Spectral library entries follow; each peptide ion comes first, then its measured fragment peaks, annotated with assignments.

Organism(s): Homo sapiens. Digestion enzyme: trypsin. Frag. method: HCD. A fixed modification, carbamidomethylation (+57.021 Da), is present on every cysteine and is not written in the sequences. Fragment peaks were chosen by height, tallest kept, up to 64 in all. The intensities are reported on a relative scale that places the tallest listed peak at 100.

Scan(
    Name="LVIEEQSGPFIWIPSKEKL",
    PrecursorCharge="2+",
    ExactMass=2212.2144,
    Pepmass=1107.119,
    moz=[101.071,110.072,120.081,129.102,136.076,138.055,147.113,159.092,185.092,185.165,197.129,213.160,215.139,223.108,228.134,230.114,240.134,243.134,258.108,260.197,313.187,326.244,342.203,371.230,372.178,387.151,389.240,424.218,442.230,455.286,471.243,500.233,517.337,570.325,584.330,604.370,683.413,701.420,712.386,714.407,798.376,799.414,801.428,814.506,856.441,944.497,1000.586,1001.038,1001.565,1098.602,1100.564,1101.548,1113.666,1213.647,1287.645,1323.670,1357.798,1399.728,1414.818,1501.841,1512.805,1612.886,1629.892,1758.949],
    intensity=[4,8,8,15,7,3,5,3,3,13,3,25,4,4,4,5,5,11,4,7,10,7,4,3,8,3,3,3,14,7,4,5,5,19,5,3,8,100,4,3,3,5,3,15,4,3,14,4,10,4,5,4,3,5,4,3,8,4,9,9,3,3,3,3],
    assignment=["imm Q","","imm F","","","","","imm W","internal PS","a2","","b2","internal IE-CO","","","internal EQ-CO","","internal IE","internal EQ","y2","internal PSK","b3","internal VIE","y3-H2O","internal IEE","internal EEQ","y3","","internal PSKE","b4","internal VIEE","internal IEEQ","y4","internal PSKEK","b5","y5","y6-H2O","y6","b6","","","b7","","y7","b8","y16++","y8","y17++","","precursor-NH3++","b10","","y9","b11","","","y11","b12","y12","y13","b13","y14-NH3","y14","y15"]
)
Confidence: secure, 99%

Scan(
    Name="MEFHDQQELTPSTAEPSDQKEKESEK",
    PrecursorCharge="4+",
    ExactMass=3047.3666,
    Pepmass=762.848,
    moz=[102.055,104.053,110.071,129.102,147.113,185.091,210.025,215.138,233.095,261.089,363.186,403.167,412.100,458.681,483.139,486.219,492.225,503.261,509.204,514.691,523.204,565.747,579.744,585.276,587.269,597.287,620.323,630.275,630.967,643.806,652.819,708.327,730.348,730.850,749.353,752.863,753.355,754.340,758.345,758.595,758.836,785.321,788.297,803.381,822.370,831.371,837.892,846.899,852.384,877.422,886.415,895.425,916.359,945.947,1002.984,1005.504,1045.404,1158.491,1159.479,1241.528,1259.529,1260.516,1304.632,1433.643],
    intensity=[7,8,5,10,8,5,7,6,4,7,5,6,7,6,11,16,5,4,6,5,25,5,10,6,5,39,7,18,6,5,22,6,5,5,6,9,5,7,9,12,5,7,7,17,4,5,6,19,4,5,11,100,12,15,4,5,32,16,7,10,12,4,31,4],
    assignment=["imm E","imm M","imm H","y1-H2O","y1","internal PS","","internal LT","a2","b2","y3","","","b7++","","internal PSTAE","y4","y8++","internal HDQQ","b8-NH3++","b8++","","b9++","","","y16+++","y5","b10++","y17+++","y11-H2O++","y11++","y12-H2O++","","","y6","y13++","","","precursor-H2O++++","precursor-NH3++++","","","b6","y14++","","","y15-H2O++","y15++","","","y16-H2O++","y16++","b7","y17++","","y8","b8","b9","","b10-H2O","b10","","y11",""]
)
Confidence: secure, 99%